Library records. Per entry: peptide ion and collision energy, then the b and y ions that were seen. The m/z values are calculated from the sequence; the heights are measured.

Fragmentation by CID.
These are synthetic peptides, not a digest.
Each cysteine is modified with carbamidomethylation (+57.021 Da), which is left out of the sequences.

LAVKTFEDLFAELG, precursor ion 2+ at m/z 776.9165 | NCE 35
318.166 / 1% (y(3))
389.203 / 3% (y(4))
412.292 / 1% (b(4))
513.340 / 2% (b(5))
536.271 / 4% (y(5))
582.819 / 7% (b(10)++)
618.337 / 19% (b(11)++)
649.356 / 3% (y(6))
660.408 / 5% (b(6))
682.858 / 100% (b(12)++)
684.856 / 4% (y(12)++)
720.374 / 6% (y(13)++)
739.401 / 30% (b(13)++)
764.383 / 1% (y(7))
789.451 / 5% (b(7))
893.425 / 2% (y(8))
904.477 / 5% (b(8))
1017.562 / 15% (b(9))
1141.541 / 1% (y(10))
1164.630 / 18% (b(10))
1235.667 / 8% (b(11))
1364.710 / 13% (b(12))

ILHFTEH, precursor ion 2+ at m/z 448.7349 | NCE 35
156.077 / 8% (y(1))
227.175 / 5% (b(2))
285.119 / 3% (y(2))
335.651 / 100% (y(5)++)
364.234 / 14% (b(3))
371.200 / 7% (b(6)++)
386.167 / 7% (y(3))
392.193 / 21% (y(6)++)
511.303 / 4% (b(4))
533.235 / 20% (y(4))
670.294 / 33% (y(5))
741.393 / 6% (b(6))
783.378 / 3% (y(6))

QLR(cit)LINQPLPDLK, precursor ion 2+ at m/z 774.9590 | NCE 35
242.150 / 2% (b(2))
260.197 / 11% (y(2))
375.224 / 2% (y(3))
399.235 / 9% (b(3))
472.277 / 100% (y(4))
512.319 / 6% (b(4))
585.361 / 5% (y(5))
625.403 / 9% (b(5))
645.364 / 5% (b(11)++)
654.388 / 9% (y(11)++)
682.413 / 78% (y(6))
701.906 / 1% (b(12)++)
710.930 / 3% (y(12)++)
739.446 / 8% (b(6))
810.472 / 9% (y(7))
867.505 / 12% (b(7))
924.515 / 75% (y(8))
964.557 / 2% (b(8))
1037.599 / 39% (y(9))
1077.641 / 44% (b(9))
1150.683 / 37% (y(10))
1174.694 / 2% (b(10))
1289.721 / 9% (b(11))
1307.768 / 10% (y(11))
1402.805 / 9% (b(12))

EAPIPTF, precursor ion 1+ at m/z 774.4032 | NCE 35
267.134 / 4% (y(2))
298.140 / 1% (b(3))
364.187 / 100% (y(3))
411.224 / 9% (b(4))
574.324 / 56% (y(5))
609.324 / 14% (b(6))

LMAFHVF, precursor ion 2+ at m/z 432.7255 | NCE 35
166.086 / 2% (y(1))
245.132 / 29% (b(2))
265.155 / 2% (y(2))
316.169 / 4% (b(3))
350.186 / 3% (b(6)++)
376.183 / 5% (y(6)++)
402.214 / 3% (y(3))
549.282 / 8% (y(4))
600.296 / 1% (b(5))
620.319 / 100% (y(5))
699.365 / 4% (b(6))
751.360 / 7% (y(6))

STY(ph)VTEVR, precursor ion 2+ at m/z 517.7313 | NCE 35
175.119 / 7% (y(1))
189.087 / 14% (b(2))
274.187 / 40% (y(2))
403.230 / 24% (y(3))
423.691 / 1% (y(6)++)
432.117 / 24% (b(3))
474.215 / 19% (y(7)++)
504.278 / 44% (y(4))
531.185 / 15% (b(4))
603.346 / 39% (y(5))
632.233 / 8% (b(5))
761.275 / 11% (b(6))
846.376 / 100% (y(6))
860.344 / 6% (b(7))

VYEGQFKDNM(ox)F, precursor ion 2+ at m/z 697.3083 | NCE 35
263.139 / 17% (b(2))
313.122 / 7% (y(2))
392.182 / 11% (b(3))
427.165 / 4% (y(3))
449.203 / 4% (b(4))
501.721 / 7% (y(8)++)
541.251 / 9% (b(9)++)
542.192 / 9% (y(4))
566.242 / 17% (y(9)++)
577.262 / 15% (b(5))
614.769 / 100% (b(10)++)
647.774 / 20% (y(10)++)
670.286 / 26% (y(5))
724.330 / 13% (b(6))
817.355 / 37% (y(6))
852.425 / 7% (b(7))
945.413 / 7% (y(7))
967.452 / 9% (b(8))
1002.435 / 39% (y(8))
1081.495 / 11% (b(9))
1131.478 / 30% (y(9))

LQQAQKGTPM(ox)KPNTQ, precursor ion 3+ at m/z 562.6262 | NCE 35
242.150 / 51% (b(2))
370.208 / 12% (b(3))
416.205 / 33% (y(7)++)
428.238 / 14% (b(8)++)
441.246 / 9% (b(4))
459.220 / 2% (y(4))
466.729 / 2% (y(8)++)
476.764 / 9% (b(9)++)
614.329 / 14% (b(11)++)
623.316 / 9% (y(11)++)
658.835 / 21% (y(12)++)
697.399 / 2% (b(6))
722.864 / 100% (y(13)++)
770.401 / 12% (b(14)++)
831.403 / 16% (y(7))
855.468 / 16% (b(8))

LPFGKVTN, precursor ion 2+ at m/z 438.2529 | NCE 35
211.144 / 7% (b(2))
333.177 / 10% (y(3))
358.213 / 3% (b(3))
372.226 / 3% (b(7)++)
381.711 / 100% (y(7)++)
518.293 / 8% (y(5))
642.397 / 1% (b(6))
665.362 / 25% (y(6))
743.445 / 4% (b(7))
762.414 / 5% (y(7))

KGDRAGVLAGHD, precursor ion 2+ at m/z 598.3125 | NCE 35
271.104 / 12% (y(2))
293.159 / 8% (b(6)++)
301.151 / 6% (b(3))
328.125 / 11% (y(3))
342.693 / 2% (b(7)++)
399.162 / 13% (y(4))
448.241 / 6% (y(9)++)
457.252 / 4% (b(4))
463.264 / 3% (b(10)++)
505.754 / 9% (y(10)++)
512.246 / 12% (y(5))
528.289 / 4% (b(5))
531.794 / 100% (b(11)++)
534.265 / 31% (y(11)++)
585.310 / 3% (b(6))
668.336 / 5% (y(7))
684.379 / 12% (b(7))
739.373 / 5% (y(8))
797.463 / 24% (b(8))
868.500 / 28% (b(9))
895.474 / 12% (y(9))
925.521 / 28% (b(10))
1010.501 / 1% (y(10))
1067.523 / 5% (y(11))

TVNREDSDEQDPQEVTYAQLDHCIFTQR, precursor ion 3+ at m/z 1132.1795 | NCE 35
404.225 / 2% (y(3))
471.267 / 1% (b(4))
481.237 / 5% (y(7)++)
551.294 / 7% (y(4))
595.293 / 1% (y(9)++)
600.310 / 1% (b(5))
659.322 / 2% (y(10)++)
664.378 / 5% (y(5))
694.841 / 4% (y(11)++)
715.337 / 14% (b(6))
776.372 / 3% (y(12)++)
802.369 / 1% (b(7))
822.343 / 4% (b(14)++)
824.408 / 13% (y(6))
826.896 / 6% (y(13)++)
871.877 / 1% (b(15)++)
876.430 / 6% (y(14)++)
917.396 / 23% (b(8))
922.401 / 1% (b(16)++)
940.952 / 4% (y(15)++)
961.467 / 20% (y(7))
1004.981 / 2% (y(16)++)
1039.451 / 3% (b(18)++)
1046.438 / 8% (b(9))
1053.507 / 100% (y(17)++)
1076.494 / 16% (y(8))
1103.480 / 3% (b(19)++)
1111.021 / 3% (y(18)++)
1160.022 / 1% (b(20)++)
1174.497 / 7% (b(10))
1175.050 / 5% (y(19)++)
1189.578 / 11% (y(9))
1239.571 / 13% (y(20)++)
1286.065 / 4% (b(22)++)
1289.524 / 78% (b(11))
1317.637 / 10% (y(10))
1340.601 / 14% (y(22)++)
1366.080 / 4% (b(23)++)
1388.674 / 13% (y(11))
1398.114 / 1% (y(23)++)
1422.622 / 4% (b(24)++)
1496.157 / 5% (b(25)++)
1514.635 / 3% (b(13))
1551.737 / 7% (y(12))
1610.710 / 3% (b(27)++)
1643.678 / 4% (b(14))
1652.785 / 9% (y(13))
1742.746 / 4% (b(15))
1751.853 / 3% (y(14))
1843.794 / 1% (b(16))

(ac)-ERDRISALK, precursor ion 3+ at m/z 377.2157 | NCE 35
130.602 / 11% (y(2)++)
147.113 / 10% (y(1))
260.197 / 2% (y(2))
300.148 / 6% (b(4)++)
328.162 / 2% (b(2))
344.229 / 30% (y(6)++)
356.690 / 2% (b(5)++)
400.206 / 2% (b(6)++)
401.743 / 2% (y(7)++)
418.266 / 3% (y(4))
435.725 / 37% (b(7)++)
443.188 / 19% (b(3))
492.267 / 100% (b(8)++)
531.350 / 2% (y(5))

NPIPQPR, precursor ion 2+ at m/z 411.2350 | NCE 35
212.103 / 12% (b(2))
249.145 / 7% (y(4)++)
272.172 / 2% (y(2))
305.687 / 15% (y(5)++)
325.187 / 53% (b(3))
354.214 / 12% (y(6)++)
497.283 / 100% (y(4))
610.367 / 6% (y(5))